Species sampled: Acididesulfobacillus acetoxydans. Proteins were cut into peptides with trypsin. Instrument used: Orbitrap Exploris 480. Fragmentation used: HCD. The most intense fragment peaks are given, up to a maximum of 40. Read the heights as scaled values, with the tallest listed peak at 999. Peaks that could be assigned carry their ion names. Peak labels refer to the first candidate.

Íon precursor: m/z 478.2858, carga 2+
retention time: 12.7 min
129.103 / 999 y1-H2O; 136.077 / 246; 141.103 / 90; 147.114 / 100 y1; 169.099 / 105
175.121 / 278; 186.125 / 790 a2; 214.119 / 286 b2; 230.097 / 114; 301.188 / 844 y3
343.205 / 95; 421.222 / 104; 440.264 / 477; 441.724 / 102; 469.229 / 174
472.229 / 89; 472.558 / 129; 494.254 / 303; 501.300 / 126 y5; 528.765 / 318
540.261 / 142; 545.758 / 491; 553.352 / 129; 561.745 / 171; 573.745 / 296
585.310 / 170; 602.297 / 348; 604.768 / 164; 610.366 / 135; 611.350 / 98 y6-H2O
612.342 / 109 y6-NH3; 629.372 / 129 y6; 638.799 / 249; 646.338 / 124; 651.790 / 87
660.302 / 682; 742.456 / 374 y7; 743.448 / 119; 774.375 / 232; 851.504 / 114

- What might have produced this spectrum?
  - NVLQTVPGK (near certain)

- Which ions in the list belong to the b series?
  b2.

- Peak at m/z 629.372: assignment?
  The peak at m/z 629.372 comes from y6, that is, the last 6 residues (QTVPGK), charge 1+.

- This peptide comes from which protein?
  FmdE, Molybdenum formylmethanofuran dehydrogenase operon (DEACI_0589, A0A8S0VVQ2), residues 77 to 85.

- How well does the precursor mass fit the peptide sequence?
  The theoretical value, m/z 478.2822, yields a relative error of +7.5 ppm.